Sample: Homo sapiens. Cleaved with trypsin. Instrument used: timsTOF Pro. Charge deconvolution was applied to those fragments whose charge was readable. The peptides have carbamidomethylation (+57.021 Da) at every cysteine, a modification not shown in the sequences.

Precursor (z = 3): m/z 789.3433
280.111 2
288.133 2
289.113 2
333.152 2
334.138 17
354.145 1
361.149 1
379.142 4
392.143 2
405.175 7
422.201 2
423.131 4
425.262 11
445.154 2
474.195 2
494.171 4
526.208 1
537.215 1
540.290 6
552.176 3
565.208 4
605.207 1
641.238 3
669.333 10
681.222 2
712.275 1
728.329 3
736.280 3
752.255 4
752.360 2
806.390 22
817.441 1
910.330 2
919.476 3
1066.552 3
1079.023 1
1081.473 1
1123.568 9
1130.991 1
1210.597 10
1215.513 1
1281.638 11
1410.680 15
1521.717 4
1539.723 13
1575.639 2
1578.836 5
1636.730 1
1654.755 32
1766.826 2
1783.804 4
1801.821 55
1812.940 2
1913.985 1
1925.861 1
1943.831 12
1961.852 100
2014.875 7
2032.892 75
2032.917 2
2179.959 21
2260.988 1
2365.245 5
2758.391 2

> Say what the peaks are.
425.262 -> y3 +HLR, 540.290 -> y4 +D, 669.333 -> y5 +E, 806.390 -> y6 +H, 919.476 -> y7 +I, 1066.552 -> y8 +F, 1123.568 -> y9 +G, 1210.597 -> y10 +S, 1281.638 -> y11 +A, 1410.680 -> y12 +E, 1539.723 -> y13 +E, 1654.755 -> y14 +D, 1801.821 -> y15 +F, 1961.852 -> y16 +C, 2032.892 -> y17 +A, 2179.959 -> y18 +F, 334.138 -> b3 +N[+0.9840]AF, 405.175 -> b4 +A, 565.208 -> b5 +C, 712.275 -> b6 +F, 1521.717 -> y13-18, 1636.730 -> y14-18, 1783.804 -> y15-18, 1943.831 -> y16-18, 2014.875 -> y17-18, 1081.473 -> y18-18^2+, 537.215 -> a5, 379.142 -> int. FAC, 423.131 -> int. CFD, 445.154 -> int. DEEA, 494.171 -> int. ACFD, 552.176 -> int. CFDE

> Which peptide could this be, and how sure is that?
N[+0.9840]AFACFDEEASGFIHEDHLR
How sure: fairly confident, 95%